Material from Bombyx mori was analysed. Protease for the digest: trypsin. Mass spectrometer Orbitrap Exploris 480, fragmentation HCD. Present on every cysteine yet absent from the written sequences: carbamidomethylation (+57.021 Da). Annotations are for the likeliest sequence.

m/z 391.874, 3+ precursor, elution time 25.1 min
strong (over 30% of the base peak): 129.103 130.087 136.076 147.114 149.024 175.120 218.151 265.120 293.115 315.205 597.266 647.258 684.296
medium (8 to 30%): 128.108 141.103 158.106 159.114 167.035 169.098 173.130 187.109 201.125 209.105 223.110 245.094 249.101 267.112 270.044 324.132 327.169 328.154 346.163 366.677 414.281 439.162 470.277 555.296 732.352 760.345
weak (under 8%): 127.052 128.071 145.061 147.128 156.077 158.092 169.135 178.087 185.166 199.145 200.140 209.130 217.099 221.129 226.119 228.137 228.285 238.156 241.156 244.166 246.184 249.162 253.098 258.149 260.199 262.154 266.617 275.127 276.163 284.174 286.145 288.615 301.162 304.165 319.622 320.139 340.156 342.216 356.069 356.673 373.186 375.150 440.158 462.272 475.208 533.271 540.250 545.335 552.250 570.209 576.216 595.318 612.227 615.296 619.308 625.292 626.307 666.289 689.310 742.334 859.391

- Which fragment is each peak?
  147.114 y1 +K | 218.151 y2 +A | 315.205 y3 +P | 158.106 y3^2+ | 209.105 b2 +AH | 346.163 b3 +H | 475.208 b4 +E | 266.617 b5^2+ +G | 647.258 b6 +D | 324.132 b6^2+ | 760.345 b7 +I | 129.103 y1-H2O | 130.087 y1-NH3 | 200.140 y2-H2O | 201.125 y2-NH3 | 328.154 b3-H2O | 742.334 b7-H2O | 732.352 a7 | 439.162 int(HEGD)

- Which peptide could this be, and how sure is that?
  AHHEGDIVPAK (prob. 99%)

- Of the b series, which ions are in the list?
  b2, b3, b4, b5, b6 and b7.

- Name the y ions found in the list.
  y1, y2 and y3.